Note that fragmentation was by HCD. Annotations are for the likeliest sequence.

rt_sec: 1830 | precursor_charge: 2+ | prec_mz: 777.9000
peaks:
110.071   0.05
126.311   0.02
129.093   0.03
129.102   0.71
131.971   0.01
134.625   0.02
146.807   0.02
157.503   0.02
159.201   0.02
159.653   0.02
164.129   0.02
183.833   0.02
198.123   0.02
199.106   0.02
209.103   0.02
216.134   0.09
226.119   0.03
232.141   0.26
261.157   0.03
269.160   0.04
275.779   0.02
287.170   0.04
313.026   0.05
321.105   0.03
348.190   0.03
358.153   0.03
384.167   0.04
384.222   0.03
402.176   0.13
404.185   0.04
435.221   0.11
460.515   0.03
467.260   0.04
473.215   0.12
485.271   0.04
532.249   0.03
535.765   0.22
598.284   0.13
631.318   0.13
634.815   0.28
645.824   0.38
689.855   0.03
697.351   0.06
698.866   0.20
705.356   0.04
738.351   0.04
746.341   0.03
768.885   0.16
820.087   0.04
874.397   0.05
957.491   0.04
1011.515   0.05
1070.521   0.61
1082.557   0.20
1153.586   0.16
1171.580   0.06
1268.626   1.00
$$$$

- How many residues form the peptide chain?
  It has 15 residues.

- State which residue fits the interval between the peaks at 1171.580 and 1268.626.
  Gap 97.046: proline (P), residue mass 97.053.

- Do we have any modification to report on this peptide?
  No, none.

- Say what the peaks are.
  232.141  y2
404.185  y4
532.249  y5
631.318  y6
746.341  y7
874.397  y8
1070.521  y10
535.765  y10++
1171.580  y11
1268.626  y12
634.815  y12++
698.866  y13++
287.170  b3
384.222  b4
485.271  b5
689.855  y13-H2O++
269.160  b3-H2O
467.260  b5-H2O
768.885  p-H2O++
198.123  int SK-H2O
199.106  int PT
216.134  int SK

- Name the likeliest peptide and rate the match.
  ASKPTPVQDVQGDGR (secure, 99%)